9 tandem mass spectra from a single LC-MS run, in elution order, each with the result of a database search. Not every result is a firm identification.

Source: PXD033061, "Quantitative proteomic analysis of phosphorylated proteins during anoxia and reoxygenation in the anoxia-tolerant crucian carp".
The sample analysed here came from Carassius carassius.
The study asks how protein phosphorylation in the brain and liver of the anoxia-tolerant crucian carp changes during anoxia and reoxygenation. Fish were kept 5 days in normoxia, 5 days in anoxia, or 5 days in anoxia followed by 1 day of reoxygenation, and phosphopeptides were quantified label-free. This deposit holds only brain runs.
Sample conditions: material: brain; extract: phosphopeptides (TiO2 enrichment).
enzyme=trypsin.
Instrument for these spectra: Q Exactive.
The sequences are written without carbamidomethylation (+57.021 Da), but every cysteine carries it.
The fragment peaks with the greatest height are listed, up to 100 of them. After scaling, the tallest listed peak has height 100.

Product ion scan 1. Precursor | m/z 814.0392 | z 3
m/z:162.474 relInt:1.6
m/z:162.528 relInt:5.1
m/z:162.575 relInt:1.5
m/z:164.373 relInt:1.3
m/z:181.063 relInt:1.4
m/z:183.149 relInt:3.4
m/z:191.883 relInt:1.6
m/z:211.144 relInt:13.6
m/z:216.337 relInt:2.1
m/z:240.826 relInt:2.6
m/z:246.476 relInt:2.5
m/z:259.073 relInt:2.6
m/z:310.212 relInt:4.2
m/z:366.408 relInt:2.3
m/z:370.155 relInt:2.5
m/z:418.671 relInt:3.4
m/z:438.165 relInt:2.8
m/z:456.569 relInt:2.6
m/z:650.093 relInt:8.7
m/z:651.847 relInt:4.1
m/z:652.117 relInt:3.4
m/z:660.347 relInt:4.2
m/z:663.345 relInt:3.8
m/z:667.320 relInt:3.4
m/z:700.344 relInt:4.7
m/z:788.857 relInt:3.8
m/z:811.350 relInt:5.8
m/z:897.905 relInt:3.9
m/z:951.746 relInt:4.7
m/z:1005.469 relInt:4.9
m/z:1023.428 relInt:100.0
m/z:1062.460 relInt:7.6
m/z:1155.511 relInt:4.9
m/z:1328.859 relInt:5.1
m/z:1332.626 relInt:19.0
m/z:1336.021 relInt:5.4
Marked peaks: nothing assigned
Top candidate: no reliable match

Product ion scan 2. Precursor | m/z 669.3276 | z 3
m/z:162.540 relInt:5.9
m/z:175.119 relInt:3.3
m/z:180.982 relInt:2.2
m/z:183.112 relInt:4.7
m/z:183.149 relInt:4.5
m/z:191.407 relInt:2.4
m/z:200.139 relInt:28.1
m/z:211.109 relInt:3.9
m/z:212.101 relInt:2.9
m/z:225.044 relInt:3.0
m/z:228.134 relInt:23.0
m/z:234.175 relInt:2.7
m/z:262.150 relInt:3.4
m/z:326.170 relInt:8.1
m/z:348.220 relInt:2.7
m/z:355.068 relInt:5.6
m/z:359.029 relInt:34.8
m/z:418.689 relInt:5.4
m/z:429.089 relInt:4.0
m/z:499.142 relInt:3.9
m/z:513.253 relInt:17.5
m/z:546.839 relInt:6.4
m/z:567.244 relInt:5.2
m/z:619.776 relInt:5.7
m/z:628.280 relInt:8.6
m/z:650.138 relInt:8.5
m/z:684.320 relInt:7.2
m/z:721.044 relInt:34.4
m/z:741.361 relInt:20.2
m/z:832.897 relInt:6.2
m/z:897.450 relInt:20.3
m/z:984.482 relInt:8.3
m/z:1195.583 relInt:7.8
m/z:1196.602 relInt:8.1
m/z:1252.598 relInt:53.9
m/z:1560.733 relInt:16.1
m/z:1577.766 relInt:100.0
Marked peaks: nothing assigned
Top candidate: not identified

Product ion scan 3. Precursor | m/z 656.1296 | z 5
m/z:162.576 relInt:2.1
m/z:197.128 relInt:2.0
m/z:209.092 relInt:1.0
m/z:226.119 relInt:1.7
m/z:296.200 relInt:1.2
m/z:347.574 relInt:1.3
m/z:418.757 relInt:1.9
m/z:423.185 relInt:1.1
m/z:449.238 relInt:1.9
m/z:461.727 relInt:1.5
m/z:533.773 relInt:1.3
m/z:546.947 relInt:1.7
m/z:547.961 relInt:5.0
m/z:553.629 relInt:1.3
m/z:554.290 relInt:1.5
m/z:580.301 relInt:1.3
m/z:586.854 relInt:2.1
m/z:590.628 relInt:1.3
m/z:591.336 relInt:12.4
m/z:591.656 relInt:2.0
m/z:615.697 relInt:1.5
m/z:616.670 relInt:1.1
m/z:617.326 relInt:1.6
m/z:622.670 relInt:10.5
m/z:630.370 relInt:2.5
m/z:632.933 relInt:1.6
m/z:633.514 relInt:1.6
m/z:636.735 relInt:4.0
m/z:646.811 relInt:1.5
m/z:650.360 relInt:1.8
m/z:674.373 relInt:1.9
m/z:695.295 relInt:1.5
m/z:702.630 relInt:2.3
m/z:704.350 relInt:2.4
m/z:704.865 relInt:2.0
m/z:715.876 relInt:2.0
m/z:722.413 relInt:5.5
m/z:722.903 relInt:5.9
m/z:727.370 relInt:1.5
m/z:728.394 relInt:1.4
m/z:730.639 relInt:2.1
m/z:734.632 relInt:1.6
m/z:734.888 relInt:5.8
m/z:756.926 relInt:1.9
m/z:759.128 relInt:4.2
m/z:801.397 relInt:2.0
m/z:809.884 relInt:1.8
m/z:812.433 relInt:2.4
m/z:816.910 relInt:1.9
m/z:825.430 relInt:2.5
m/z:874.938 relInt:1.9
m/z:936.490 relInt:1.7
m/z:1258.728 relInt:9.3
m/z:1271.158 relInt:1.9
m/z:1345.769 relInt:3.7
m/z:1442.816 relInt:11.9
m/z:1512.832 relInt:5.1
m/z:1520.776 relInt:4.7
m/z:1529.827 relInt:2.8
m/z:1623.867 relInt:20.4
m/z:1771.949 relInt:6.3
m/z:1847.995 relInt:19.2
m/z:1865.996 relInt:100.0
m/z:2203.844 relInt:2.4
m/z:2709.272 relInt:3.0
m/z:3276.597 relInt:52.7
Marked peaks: y4 (591.336), y12++ (809.884), b12++ (715.876), b13 (1529.827), b14+++ (553.629), b15 (1771.949), y5-H3PO4 (674.373), y10-NH3++ (695.295), y11-H3PO4++ (704.350), y12-H3PO4 (1520.776), b2-H2O (226.119)
Top candidate: DKELQIHFKPGHVELVQDEVYT(+79.97)PYRR (0.50); or other (0.50)

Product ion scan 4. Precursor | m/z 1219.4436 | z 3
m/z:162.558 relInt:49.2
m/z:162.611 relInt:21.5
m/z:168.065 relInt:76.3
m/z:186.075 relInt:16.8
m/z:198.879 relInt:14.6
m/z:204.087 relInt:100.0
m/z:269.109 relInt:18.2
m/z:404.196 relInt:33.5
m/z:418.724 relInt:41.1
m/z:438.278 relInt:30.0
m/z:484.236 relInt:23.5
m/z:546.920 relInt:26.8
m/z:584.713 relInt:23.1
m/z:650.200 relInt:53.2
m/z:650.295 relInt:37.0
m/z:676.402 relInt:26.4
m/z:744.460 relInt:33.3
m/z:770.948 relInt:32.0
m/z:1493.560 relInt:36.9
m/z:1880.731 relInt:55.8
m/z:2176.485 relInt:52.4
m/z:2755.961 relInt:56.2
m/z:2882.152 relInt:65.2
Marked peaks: nothing assigned
Top candidate: unassigned

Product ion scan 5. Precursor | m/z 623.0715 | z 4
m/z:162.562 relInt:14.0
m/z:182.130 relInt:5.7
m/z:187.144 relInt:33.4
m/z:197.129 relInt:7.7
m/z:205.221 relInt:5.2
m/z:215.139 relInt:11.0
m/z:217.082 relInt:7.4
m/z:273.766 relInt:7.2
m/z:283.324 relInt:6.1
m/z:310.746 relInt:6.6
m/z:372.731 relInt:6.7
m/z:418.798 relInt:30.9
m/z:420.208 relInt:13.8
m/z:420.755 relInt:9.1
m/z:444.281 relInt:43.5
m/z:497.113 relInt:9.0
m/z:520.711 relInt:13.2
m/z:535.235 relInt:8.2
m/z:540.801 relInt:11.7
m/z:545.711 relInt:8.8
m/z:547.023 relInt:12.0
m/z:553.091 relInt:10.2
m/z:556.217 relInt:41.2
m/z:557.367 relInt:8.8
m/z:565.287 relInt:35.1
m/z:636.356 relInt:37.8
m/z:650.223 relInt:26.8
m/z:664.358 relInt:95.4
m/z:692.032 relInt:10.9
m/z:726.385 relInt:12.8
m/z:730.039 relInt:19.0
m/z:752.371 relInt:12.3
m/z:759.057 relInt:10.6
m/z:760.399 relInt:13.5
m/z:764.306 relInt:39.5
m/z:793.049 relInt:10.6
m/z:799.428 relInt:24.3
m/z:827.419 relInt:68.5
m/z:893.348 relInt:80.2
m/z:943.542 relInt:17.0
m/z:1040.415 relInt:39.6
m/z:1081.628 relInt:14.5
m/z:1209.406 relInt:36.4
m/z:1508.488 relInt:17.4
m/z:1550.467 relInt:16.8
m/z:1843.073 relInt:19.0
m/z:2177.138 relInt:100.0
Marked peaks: nothing assigned
Top candidate: unidentified
Several fragments fit a peptide of similar m/z: RGFGFVYFEDNDSADK/3 at m/z 622.95, with y4 (420.208), y5 (535.235), b5 (565.287), b6 (664.358), y7 (764.306), b7 (827.419), y8 (893.348), y9 (1040.415)

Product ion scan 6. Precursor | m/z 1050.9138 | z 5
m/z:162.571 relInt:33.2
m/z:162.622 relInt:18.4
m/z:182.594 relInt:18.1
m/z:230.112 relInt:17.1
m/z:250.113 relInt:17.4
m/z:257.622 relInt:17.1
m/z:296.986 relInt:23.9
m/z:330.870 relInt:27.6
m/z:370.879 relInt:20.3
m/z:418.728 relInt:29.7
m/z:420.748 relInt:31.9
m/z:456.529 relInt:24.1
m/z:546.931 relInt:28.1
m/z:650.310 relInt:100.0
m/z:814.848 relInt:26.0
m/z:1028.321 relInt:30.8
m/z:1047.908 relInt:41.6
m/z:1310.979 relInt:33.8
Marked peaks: nothing assigned
Top candidate: unassigned

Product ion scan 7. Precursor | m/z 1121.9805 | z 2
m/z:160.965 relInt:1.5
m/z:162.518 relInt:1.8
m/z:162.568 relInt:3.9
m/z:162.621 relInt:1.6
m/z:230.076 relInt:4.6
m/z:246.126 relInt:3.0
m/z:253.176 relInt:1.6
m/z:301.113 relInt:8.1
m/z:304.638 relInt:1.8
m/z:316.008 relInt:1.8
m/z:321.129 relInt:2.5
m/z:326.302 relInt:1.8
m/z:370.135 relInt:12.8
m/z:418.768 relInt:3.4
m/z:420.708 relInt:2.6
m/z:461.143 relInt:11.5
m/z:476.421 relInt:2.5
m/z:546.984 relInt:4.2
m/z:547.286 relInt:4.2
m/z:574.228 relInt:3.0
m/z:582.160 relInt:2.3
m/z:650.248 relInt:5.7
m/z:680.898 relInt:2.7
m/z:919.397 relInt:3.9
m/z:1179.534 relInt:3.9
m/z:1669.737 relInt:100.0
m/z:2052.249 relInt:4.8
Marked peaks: nothing assigned
Top candidate: none found

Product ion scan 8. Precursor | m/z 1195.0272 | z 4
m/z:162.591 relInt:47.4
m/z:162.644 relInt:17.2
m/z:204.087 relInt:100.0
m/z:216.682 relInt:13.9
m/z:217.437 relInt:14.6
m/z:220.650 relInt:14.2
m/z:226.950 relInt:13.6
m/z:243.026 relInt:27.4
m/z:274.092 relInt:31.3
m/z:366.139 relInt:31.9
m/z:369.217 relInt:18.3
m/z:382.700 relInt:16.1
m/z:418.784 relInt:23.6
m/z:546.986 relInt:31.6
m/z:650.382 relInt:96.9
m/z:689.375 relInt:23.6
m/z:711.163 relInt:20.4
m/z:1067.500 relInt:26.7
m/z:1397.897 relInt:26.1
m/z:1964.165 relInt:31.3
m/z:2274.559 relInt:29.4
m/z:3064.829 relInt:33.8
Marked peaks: nothing assigned
Top candidate: no peptide assigned

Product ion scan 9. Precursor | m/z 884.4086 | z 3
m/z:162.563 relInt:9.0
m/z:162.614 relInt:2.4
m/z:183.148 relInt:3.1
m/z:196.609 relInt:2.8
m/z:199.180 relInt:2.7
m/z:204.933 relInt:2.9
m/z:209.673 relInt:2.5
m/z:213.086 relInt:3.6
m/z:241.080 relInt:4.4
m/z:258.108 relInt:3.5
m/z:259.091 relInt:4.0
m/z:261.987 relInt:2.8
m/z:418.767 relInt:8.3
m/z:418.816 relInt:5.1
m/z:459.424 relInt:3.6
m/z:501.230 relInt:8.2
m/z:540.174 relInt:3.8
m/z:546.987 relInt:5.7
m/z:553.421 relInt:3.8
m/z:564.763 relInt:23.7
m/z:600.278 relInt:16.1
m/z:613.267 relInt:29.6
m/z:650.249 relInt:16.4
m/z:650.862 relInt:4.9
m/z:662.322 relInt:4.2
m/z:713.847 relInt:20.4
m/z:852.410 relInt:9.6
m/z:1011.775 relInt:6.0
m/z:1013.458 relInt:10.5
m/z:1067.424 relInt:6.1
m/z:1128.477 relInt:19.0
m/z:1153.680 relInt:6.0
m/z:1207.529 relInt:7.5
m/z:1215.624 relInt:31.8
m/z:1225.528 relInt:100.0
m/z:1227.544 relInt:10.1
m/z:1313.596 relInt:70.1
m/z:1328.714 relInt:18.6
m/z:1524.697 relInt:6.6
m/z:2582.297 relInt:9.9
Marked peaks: nothing assigned
Top candidate: unidentified